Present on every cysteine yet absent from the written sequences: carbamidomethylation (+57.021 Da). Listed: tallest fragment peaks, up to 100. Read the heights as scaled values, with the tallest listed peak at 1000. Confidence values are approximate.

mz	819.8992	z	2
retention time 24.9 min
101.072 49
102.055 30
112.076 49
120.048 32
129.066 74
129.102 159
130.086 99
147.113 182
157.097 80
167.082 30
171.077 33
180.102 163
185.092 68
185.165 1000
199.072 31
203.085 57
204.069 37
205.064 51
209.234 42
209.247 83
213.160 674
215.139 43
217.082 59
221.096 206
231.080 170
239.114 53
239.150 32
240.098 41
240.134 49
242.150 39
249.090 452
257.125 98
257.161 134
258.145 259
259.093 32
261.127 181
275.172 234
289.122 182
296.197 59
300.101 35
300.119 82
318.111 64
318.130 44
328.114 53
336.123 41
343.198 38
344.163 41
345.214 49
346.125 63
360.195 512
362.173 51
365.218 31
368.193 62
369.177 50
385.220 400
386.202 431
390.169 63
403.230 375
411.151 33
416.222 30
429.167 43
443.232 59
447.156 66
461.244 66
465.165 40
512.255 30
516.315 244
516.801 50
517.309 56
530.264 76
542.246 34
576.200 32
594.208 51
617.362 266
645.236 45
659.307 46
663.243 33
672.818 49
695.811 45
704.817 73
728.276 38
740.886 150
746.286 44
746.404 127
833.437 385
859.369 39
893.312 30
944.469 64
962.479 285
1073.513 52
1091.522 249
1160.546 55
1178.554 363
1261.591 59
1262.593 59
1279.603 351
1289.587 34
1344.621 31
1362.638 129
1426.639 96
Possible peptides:
  VIM(+15.99)TSEESETIQQK - very high, 99%
Formula: C67H115N17O28S | Theoretical neutral mass: 1637.7818 Da | Mass error: +1.2 ppm | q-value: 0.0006 | Neutral mass: 1637.784 Da
Fragment assignments:
m/z 101.07: imm(Q)
m/z 102.06: imm(E)
m/z 129.10: y1-H2O+
m/z 130.09: y1-NH3+
m/z 147.11: y1+
m/z 185.17: a2+
m/z 199.07: SE-H2O internal
m/z 213.16: b2+
m/z 215.14: TI internal
m/z 217.08: SE internal
m/z 221.10: M(+15.99)T-CO internal
m/z 231.08: M(+15.99)T-H2O internal
m/z 242.15: IQ internal
m/z 249.09: M(+15.99)T internal
m/z 257.13: QQ internal
m/z 257.16: y2-H2O+
m/z 258.15: y2-NH3+
m/z 259.09: EE internal
m/z 261.13: IM(+15.99) internal
m/z 275.17: y2+
m/z 296.20: b3-CH4SO+
m/z 300.12: TSE-H2O internal
m/z 318.11: M(+15.99)TS-H2O internal
m/z 318.13: TSE internal
m/z 328.11: SEE-H2O internal
m/z 336.12: M(+15.99)TS internal
m/z 343.20: TIQ internal
m/z 344.16: IM(+15.99)T-H2O internal
m/z 346.13: SEE internal
m/z 360.20: b3+
m/z 362.17: IM(+15.99)T internal
m/z 385.22: y3-H2O+
m/z 386.20: y3-NH3+
m/z 403.23: y3+
m/z 443.23: b4-H2O+
m/z 461.24: b4+
m/z 465.17: M(+15.99)TSE internal
m/z 516.32: y4+
m/z 530.26: b5-H2O+
m/z 617.36: y5+
m/z 659.31: b6-H2O+
m/z 704.82: y12-H2O++
m/z 746.40: y6+
m/z 833.44: y7+
m/z 944.47: y8-H2O+
m/z 962.48: y8+
m/z 1073.51: y9-H2O+
m/z 1091.52: y9+
m/z 1160.55: y10-H2O+
m/z 1178.55: y10+
m/z 1261.59: y11-H2O+
m/z 1262.59: y11-H2O+ iso1
m/z 1279.60: y11+
m/z 1362.64: y12-CH4SO+
m/z 1426.64: y12+

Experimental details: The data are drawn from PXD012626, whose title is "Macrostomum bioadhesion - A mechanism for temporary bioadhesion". This one is from Macrostomum lignano. Sample details: strain: DV1. Proteins were digested with trypsin. Mass spectrometer: Q Exactive. Fragmentation method: HCD.